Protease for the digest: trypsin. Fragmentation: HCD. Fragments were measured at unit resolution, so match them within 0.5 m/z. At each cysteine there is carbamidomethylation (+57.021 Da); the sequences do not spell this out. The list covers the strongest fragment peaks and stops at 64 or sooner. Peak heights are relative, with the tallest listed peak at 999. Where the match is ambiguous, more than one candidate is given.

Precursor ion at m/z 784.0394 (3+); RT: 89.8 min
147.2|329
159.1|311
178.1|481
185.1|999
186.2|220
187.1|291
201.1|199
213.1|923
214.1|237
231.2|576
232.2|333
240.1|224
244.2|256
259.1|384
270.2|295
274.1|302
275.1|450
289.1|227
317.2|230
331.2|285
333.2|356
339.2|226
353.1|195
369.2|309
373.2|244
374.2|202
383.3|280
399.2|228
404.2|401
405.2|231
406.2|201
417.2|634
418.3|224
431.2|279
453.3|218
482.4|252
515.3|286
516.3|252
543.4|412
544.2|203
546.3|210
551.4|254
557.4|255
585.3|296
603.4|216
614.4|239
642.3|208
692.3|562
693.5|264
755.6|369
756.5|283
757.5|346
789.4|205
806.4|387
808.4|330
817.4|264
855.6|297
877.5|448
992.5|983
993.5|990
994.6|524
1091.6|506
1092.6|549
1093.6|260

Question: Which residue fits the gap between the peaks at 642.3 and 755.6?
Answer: Spacing 113.3 -> leucine or isoleucine (L/I), residue mass 113.1.

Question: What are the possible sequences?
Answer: {"VLVGLCIVNCMVDANCQAGEK": "99%"}

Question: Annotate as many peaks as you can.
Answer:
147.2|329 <y1>
159.1|311 <n/a>
178.1|481 <n/a>
185.1|999 <a2>
186.2|220 <n/a>
187.1|291 <n/a>
201.1|199 <n/a>
213.1|923 <b2>
214.1|237 <n/a>
231.2|576 <n/a>
232.2|333 <n/a>
240.1|224 <n/a>
244.2|256 <n/a>
259.1|384 <n/a>
270.2|295 <n/a>
274.1|302 <n/a>
275.1|450 <n/a>
289.1|227 <n/a>
317.2|230 <n/a>
331.2|285 <n/a>
333.2|356 <y3>
339.2|226 <n/a>
353.1|195 <n/a>
369.2|309 <b4>
373.2|244 <n/a>
374.2|202 <n/a>
383.3|280 <n/a>
399.2|228 <n/a>
404.2|401 <y4>
405.2|231 <n/a>
406.2|201 <n/a>
417.2|634 <n/a>
418.3|224 <n/a>
431.2|279 <n/a>
453.3|218 <n/a>
482.4|252 <b5>
515.3|286 <y5-NH3>
516.3|252 <n/a>
543.4|412 <n/a>
544.2|203 <n/a>
546.3|210 <y10++>
551.4|254 <n/a>
557.4|255 <n/a>
585.3|296 <n/a>
603.4|216 <n/a>
614.4|239 <a6>
642.3|208 <b6>
692.3|562 <y6>
693.5|264 <y6 isotope>
755.6|369 <b7>
756.5|283 <n/a>
757.5|346 <n/a>
789.4|205 <y7-NH3 or y14-H2O++>
806.4|387 <y7>
808.4|330 <n/a>
817.4|264 <n/a>
855.6|297 <n/a>
877.5|448 <y8>
992.5|983 <y9>
993.5|990 <n/a>
994.6|524 <n/a>
1091.6|506 <y10>
1092.6|549 <n/a>
1093.6|260 <n/a>